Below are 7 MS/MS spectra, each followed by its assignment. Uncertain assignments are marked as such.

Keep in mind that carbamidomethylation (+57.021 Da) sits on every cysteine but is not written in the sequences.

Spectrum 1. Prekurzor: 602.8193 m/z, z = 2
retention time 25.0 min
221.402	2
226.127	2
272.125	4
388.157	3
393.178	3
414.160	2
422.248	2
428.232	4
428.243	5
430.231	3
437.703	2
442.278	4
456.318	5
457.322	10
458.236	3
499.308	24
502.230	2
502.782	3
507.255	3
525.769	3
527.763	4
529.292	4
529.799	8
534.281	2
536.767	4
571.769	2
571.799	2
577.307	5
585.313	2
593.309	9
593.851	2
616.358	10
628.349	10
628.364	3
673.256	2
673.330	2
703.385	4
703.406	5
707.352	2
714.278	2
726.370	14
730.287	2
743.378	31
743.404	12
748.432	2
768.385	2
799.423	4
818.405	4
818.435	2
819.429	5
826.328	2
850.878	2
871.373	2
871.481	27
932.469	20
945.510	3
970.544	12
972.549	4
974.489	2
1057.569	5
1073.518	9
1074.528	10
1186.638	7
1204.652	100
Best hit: FSVKDEGPIGR, probability 0.99
Mods: none; Chemical formula: C53H85N15O17; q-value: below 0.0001; Order not shown by the fragments: P8-R11
Ions assigned: y4 at 442.278 | y5 at 499.308 | b10-NH3^2 at 507.255 | y10^2 at 529.292 | b5 at 577.307 | y6 at 628.349 | y7 at 743.378 | y8 at 871.481 | y9 at 970.544 | y10 at 1057.569 | prec at 1204.652

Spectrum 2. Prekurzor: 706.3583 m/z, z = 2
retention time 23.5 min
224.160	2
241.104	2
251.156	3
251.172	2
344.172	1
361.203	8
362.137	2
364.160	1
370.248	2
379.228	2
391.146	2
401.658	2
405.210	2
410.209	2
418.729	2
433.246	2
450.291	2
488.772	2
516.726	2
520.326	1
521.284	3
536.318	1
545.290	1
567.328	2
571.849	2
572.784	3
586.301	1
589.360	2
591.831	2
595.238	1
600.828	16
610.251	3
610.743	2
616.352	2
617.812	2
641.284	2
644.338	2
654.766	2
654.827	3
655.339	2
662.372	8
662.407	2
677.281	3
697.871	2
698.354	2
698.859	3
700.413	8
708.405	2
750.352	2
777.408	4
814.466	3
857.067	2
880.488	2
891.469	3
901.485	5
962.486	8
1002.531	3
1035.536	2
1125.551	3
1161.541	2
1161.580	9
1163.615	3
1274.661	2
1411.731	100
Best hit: HIQAANDSGMVLR, probability 0.90
Mods: none; Chemical formula: C58H98N20O19S; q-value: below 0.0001; Order not shown by the fragments: Q3-A4, S8-R13
Ions assigned: b2 at 251.156 | b3-H2O at 361.203 | y3-NH3 at 370.248 | b5 at 521.284 | y11-NH3^2 at 572.784 | y6 at 662.372 | b7 at 750.352 | y7 at 777.408 | y9 at 962.486 | y11 at 1161.580 | y12 at 1274.661 | prec at 1411.731

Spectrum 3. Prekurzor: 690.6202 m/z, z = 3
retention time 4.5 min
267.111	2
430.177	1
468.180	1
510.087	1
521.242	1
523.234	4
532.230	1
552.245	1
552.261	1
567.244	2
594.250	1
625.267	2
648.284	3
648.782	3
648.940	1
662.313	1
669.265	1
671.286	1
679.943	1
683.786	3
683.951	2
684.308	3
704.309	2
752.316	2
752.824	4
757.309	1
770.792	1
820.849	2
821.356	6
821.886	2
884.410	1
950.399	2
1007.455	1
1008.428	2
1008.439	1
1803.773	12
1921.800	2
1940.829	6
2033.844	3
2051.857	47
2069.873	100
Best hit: EHYHHACKGECEYHGR, probability 0.99
Mods: only the fixed ones; Chemical formula: C86H120N30O27S2; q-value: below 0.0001; Order not shown by the fragments: C11-R16
Ions assigned: b2 at 267.111 | b3 at 430.177 | b7^2 at 468.180 | b8-H2O^2 at 523.234 | b8^2 at 532.230 | b4 at 567.244 | b10^2 at 625.267 | y10^2 at 648.284 | y10^2 isotope at 648.782 | y11^2 at 683.786 | b5 at 704.309 | y12^2 at 752.316 | b6-H2O at 757.309 | y13^2 at 820.849 | y6 at 821.356 | y7 at 950.399 | y14 at 1803.773 | y15 at 1940.829 | prec at 2069.873

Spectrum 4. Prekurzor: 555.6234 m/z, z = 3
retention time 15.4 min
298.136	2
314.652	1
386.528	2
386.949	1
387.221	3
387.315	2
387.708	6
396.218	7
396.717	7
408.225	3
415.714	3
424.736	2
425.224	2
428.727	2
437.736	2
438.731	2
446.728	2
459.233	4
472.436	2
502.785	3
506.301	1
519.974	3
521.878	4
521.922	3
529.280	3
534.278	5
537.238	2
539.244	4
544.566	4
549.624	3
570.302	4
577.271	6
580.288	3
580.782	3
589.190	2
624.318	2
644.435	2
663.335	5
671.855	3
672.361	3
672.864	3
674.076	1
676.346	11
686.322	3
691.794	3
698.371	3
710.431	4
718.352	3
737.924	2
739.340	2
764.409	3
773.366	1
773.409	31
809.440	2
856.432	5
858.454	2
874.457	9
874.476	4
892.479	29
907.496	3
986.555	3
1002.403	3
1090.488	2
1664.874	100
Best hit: HGKPNEKTPVEWSR, probability 0.90
Mods: none; Chemical formula: C73H113N23O22; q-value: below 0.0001; Order not shown by the fragments: G2-K3, P4-N5, E6-K7, E11-R14
Ions assigned: b7-NH3^2 at 387.708 | b7^2 at 396.218 | b7^2 isotope at 396.717 | y7-H2O^2 at 428.727 | b8-H2O^2 at 437.736 | b8^2 at 446.728 | b5 at 534.278 | prec-H2O^3 at 549.624 | y4 at 577.271 | y11-NH3^2 at 663.335 | y11^2 at 671.855 | y11^2 isotope at 672.361 | y11^2 2nd isotope at 672.864 | y5 at 676.346 | y13^2 at 764.409 | y6 at 773.409 | y7-H2O at 856.432 | y7 at 874.457 | b8 at 892.479 | prec at 1664.874

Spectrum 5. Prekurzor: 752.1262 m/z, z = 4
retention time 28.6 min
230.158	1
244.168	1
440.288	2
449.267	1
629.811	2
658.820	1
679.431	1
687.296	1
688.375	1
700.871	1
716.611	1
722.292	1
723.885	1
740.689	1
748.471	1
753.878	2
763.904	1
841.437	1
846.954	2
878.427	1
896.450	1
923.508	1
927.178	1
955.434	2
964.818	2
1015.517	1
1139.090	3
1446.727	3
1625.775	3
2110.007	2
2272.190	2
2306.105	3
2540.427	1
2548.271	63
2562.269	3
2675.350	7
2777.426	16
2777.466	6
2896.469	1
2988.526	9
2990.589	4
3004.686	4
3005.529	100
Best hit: LDTKPVSRPVASEPVDREYEEYNSPK, probability 0.60
Ions assigned: y2 at 244.168 | b8^2 at 449.267 | y25^3 at 964.818 | y25^2 at 1446.727 | y13 at 1625.775 | y22 at 2548.271 | b23 at 2675.350 | y24 at 2777.426 | prec at 3005.529

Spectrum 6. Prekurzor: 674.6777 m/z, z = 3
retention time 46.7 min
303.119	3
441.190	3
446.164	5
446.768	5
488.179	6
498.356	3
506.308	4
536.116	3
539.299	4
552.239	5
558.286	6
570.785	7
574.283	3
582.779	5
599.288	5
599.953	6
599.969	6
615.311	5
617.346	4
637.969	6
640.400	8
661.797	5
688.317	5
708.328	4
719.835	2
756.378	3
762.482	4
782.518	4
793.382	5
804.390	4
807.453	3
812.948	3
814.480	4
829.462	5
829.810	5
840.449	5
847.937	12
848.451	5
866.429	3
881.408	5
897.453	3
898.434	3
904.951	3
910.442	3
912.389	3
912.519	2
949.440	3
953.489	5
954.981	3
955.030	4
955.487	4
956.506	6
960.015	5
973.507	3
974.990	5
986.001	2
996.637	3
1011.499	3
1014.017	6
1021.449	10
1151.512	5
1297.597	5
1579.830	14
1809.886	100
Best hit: LVDDQEVRYDPGFLIDK, probability 0.90
Mods: none; Chemical formula: C91H140N22O30; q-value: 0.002; Order not shown by the fragments: Q5-R8, Y9-K17
Ions assigned: y14^2 at 847.937 | y16^2 at 954.981 | b8 at 955.487 | y13 at 1579.830 | y15 at 1809.886

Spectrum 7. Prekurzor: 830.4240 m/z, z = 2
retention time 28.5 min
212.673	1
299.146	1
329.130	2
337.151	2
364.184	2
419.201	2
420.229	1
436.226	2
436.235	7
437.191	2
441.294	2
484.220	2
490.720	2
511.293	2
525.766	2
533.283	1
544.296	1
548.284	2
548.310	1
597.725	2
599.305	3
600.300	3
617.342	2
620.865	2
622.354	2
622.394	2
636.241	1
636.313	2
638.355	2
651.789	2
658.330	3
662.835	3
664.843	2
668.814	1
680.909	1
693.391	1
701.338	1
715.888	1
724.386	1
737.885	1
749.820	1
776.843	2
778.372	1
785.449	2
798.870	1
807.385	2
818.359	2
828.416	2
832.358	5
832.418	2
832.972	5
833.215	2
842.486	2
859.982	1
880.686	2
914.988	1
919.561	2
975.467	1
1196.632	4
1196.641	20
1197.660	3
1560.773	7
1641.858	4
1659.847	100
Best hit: VSNYPPCPKPEMIK, probability 0.90
Mods: only the fixed ones; Chemical formula: C74H118N18O21S2; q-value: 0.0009; Order not shown by the fragments: S2-Y4, P8-K9, P10-K14
Ions assigned: y5 at 617.342 | b6 at 658.330 | b7 at 818.359 | y7 at 842.486 | y10 at 1196.632 | y13 at 1560.773 | prec at 1659.847

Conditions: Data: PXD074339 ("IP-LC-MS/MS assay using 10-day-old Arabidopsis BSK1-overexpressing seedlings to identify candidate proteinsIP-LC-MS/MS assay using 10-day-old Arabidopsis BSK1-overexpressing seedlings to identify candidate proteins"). This sample is of Arabidopsis thaliana origin. Sample conditions: material: seedlings; time: 10 days; extract: anti-GFP immunoprecipitation. Protease used: trypsin. Instrument = timsTOF Pro; fragmentation = CID.